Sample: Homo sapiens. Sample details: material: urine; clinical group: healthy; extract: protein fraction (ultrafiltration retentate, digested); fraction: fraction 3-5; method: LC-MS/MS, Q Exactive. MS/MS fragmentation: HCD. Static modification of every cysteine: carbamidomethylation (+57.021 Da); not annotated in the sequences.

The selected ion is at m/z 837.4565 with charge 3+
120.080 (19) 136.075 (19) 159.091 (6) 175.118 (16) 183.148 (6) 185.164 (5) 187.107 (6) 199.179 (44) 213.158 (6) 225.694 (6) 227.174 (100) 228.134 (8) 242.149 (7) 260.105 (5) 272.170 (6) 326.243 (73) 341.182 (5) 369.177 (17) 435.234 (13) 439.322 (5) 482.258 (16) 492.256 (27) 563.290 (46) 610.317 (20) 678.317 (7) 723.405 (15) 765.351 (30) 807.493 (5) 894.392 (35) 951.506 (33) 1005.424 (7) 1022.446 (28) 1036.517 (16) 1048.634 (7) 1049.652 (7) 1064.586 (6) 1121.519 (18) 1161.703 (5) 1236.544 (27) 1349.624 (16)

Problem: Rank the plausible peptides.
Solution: LIVLPN(deam)GVLQILDVQESDAGPYR (99%)

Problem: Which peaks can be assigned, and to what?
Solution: 136.075 = immonium Y, 175.118 = y1, 185.164 = internal IV-CO, 199.179 = a2, 213.158 = internal IV, 227.174 = b2, 228.134 = internal VQ, 242.149 = internal LQ, 326.243 = b3, 369.177 = internal PN(deam)GV, 435.234 = y3, 439.322 = b4, 482.258 = internal PN(deam)GVL, 492.256 = y4, 563.290 = y5, 610.317 = internal PN(deam)GVLQ, 678.317 = y6, 765.351 = y7, 807.493 = b8, 894.392 = y8, 1005.424 = y9-NH3, 1022.446 = y9, 1036.517 = y19 2+, 1048.634 = b10, 1121.519 = y10, 1236.544 = y11, 1349.624 = y12

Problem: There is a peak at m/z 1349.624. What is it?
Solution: The peak at m/z 1349.624 is assigned to y12, which represents the last 12 residues (LDVQESDAGPYR), charge 1+.

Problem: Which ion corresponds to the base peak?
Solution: At m/z 227.174 the ion is b2, which denotes the first 2 residues (LI), charge 1+.

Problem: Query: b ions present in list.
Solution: b2, b3, b4, b8 and b10.

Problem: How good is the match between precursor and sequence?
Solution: theoretical_mz=837.4549; error=+1.9 ppm.